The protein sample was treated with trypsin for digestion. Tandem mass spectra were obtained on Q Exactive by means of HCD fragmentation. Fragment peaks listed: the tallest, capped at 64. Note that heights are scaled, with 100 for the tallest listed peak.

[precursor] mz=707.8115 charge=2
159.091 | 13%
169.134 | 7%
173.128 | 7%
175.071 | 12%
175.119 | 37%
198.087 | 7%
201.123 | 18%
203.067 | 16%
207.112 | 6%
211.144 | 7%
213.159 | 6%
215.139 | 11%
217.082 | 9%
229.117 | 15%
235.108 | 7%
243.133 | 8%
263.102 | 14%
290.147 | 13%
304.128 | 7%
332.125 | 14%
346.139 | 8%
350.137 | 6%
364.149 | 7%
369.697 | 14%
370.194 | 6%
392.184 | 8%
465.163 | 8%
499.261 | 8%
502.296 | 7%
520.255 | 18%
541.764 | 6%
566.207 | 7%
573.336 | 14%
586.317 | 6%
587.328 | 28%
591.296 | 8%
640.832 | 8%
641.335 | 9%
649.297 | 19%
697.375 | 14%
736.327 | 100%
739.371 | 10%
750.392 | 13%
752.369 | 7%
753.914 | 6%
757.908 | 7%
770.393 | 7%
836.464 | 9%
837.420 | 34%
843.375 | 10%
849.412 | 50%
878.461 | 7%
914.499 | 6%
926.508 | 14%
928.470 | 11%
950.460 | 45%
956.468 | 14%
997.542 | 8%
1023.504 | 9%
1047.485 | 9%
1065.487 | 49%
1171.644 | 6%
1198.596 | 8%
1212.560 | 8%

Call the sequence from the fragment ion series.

A precursor at m/z 707.8115 with charge 2+ means a neutral mass of 1413.608 Da.

The y-ion series, read from the C-terminus, with a start of 19.018 (water plus a proton):
y1 175.119: +156.101 = R
y2 290.147: +115.028 = D
y4 520.255: +230.108 = a gap (could be E + T, or M + V, in either order)
y5 649.297: +129.042 = E
y6 736.327: +87.030 = S
y7 849.412: +113.085 = L/I
y8 950.460: +101.048 = T
y9 1065.487: +115.027 = D
y10 1212.560: +147.073 = F
From: last y ion; to: whole peptide (MH+); difference: 202.06 = a gap (could be D + S, in either order)

For the b series, read from the N-terminus and start from a proton (1.007):
b2 203.067: +202.060 = a gap (could be A + M, or D + S, in either order)
b3 350.137: +147.070 = F
b4 465.163: +115.026 = D
b5 566.207: +101.044 = T

These singly charged ions give only part of the sequence: [gap 202.060]FDTLSE[gap 230.108]DR. L stands for leucine or isoleucine, which have the same mass.

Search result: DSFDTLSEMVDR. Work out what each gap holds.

202.060 Da is DS, whose residues add up to 202.059.
230.108 Da is MV, whose residues add up to 230.109.
Calculated mass 1413.608 Da; observed 1413.608 Da.

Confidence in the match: near certain
Annotated peaks: 173.128 [internal LS-CO]; 175.071 [a2]; 175.119 [y1]; 201.123 [internal LS]; 203.067 [b2]; 207.112 [internal SF-CO]; 215.139 [internal TL]; 217.082 [internal DT]; 235.108 [internal SF]; 263.102 [internal FD]; 290.147 [y2]; 332.125 [b3-H2O]; 346.139 [internal FDT-H2O]; 350.137 [b3]; 364.149 [internal FDT]; 465.163 [b4]; 520.255 [y4]; 566.207 [b5]; 649.297 [y5]; 736.327 [y6]; 849.412 [y7]; 950.460 [y8]; 1047.485 [y9-H2O]; 1065.487 [y9]; 1212.560 [y10]